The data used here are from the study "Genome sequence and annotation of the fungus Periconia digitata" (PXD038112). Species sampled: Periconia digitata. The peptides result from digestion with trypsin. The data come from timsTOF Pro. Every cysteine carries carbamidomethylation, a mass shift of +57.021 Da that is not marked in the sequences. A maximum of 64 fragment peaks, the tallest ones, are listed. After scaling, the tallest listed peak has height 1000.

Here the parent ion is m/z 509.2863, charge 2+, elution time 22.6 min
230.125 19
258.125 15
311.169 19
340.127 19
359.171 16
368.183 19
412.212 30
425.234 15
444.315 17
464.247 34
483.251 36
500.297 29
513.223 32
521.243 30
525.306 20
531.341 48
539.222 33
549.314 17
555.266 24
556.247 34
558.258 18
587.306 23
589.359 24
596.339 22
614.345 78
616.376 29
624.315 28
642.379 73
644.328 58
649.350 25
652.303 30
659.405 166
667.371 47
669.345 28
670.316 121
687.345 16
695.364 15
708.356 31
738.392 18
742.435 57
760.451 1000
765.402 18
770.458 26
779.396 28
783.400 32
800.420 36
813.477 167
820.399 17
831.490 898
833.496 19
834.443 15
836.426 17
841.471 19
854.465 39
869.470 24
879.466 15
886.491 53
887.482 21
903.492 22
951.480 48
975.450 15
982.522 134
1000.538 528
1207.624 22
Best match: WATQSILAK, 99%
Molecular formula: C47H76N12O13 | Bond coverage: 7 of 8 | Source protein: Eukaryotic translation initiation factor 3 subunit D (PDIGIT_LOCUS5193, A0A9W4UB76) | Location: 520-528 | Species: Periconia digitata | Precursor neutral mass: 1016.558 Da
Peaks accounted for: 230.125 is a2, 258.125 is b2, 359.171 is b3, 444.315 is y4, 531.341 is y5, 556.247 is b5-H2O, 642.379 is y6-NH3, 659.405 is y6, 669.345 is b6-H2O, 670.316 is b6-NH3, 687.345 is b6, 742.435 is y7-H2O, 760.451 is y7, 783.400 is b7-NH3, 800.420 is b7, 813.477 is y8-H2O, 831.490 is y8